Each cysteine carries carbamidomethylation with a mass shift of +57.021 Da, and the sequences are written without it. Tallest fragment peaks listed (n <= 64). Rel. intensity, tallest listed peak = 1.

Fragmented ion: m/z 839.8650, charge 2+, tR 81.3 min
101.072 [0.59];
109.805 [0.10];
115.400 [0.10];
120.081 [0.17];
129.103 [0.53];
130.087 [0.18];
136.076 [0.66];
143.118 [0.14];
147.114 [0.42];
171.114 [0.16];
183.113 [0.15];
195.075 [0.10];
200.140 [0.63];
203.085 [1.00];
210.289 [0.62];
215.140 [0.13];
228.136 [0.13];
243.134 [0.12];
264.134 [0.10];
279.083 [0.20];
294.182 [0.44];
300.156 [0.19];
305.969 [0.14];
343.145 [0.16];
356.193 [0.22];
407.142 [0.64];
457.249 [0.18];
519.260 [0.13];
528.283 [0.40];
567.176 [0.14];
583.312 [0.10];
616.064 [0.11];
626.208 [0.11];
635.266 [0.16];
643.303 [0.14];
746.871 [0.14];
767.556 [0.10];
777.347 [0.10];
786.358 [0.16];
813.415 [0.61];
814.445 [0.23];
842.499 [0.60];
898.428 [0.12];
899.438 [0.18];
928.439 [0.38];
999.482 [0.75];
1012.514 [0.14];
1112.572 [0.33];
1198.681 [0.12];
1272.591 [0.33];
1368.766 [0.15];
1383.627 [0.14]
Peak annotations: Imm-Q = 101.072, Imm-F = 120.081, y1-H2O = 129.103, y1-NH3 = 130.087, Imm-Y = 136.076, int GL-CO = 143.118, y1 = 147.114, int GL = 171.114, b2 = 279.083, y2 = 294.182, int IAD = 300.156, b3-CH4SO = 343.145, b3 = 407.142, y3 = 457.249, y4 = 528.283, b4 = 567.176, y5 = 643.303, y7 = 813.415, y8 = 928.439, y9 = 999.482, y10 = 1112.572, y11 = 1272.591, y12-NH3 = 1383.627
Leading candidate: M(+15.99)MQCIADGLDAYFK
Confidence: 65%
Competing matches: MM(+15.99)QCIADGLDAYFK (35%)
The fragments leave the site open.
Protein match: N-acetylmuramoyl-L-alanine amidase (CD630_07840, Q189Y1)
Residues: 281-294
Organism: Clostridioides difficile
Neutral mass: 1677.715 Da

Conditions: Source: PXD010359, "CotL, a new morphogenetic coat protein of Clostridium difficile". Origin (species): Clostridioides difficile 630. Proteins were proteolysed with trypsin. The instrument was Q Exactive HF, and the fragmentation method was HCD.